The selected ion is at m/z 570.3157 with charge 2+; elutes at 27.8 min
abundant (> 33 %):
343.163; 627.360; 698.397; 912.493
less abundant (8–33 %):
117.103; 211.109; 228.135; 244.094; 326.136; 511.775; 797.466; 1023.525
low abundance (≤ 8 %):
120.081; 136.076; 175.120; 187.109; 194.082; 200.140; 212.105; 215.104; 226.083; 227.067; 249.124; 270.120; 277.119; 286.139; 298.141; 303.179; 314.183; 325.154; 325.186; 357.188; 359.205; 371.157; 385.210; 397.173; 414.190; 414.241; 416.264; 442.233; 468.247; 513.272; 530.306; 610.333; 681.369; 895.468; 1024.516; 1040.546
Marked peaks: 175.120 y1; 187.109 internal DV-CO; 200.140 a2; 211.109 b2-NH3; 212.105 internal PN; 215.104 internal DV; 228.135 b2; 244.094 internal QD; 286.139 internal DVA; 303.179 y2; 314.183 y5++; 325.154 b3-H2O; 325.186 internal PNL; 326.136 b3-NH3; 343.163 b3; 416.264 y3; 442.233 b4; 511.775 y9-H2O++; 513.272 b5; 530.306 y4; 610.333 y5-NH3; 627.360 y5; 681.369 y6-NH3; 698.397 y6; 797.466 y7; 895.468 y8-NH3; 912.493 y8; 1023.525 y9-NH3; 1040.546 y9
Best candidate: VQDVAPNLQR
How sure: high
Next best: none in contention
Chemical formula: C48H82N16O16 | Cleavages seen: 9 of 9 | Protein match: Neuropeptide B (NPB, Q8NG41) | Location: 87-96

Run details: The sample under study is from Homo sapiens. Peptides were fragmented with HCD.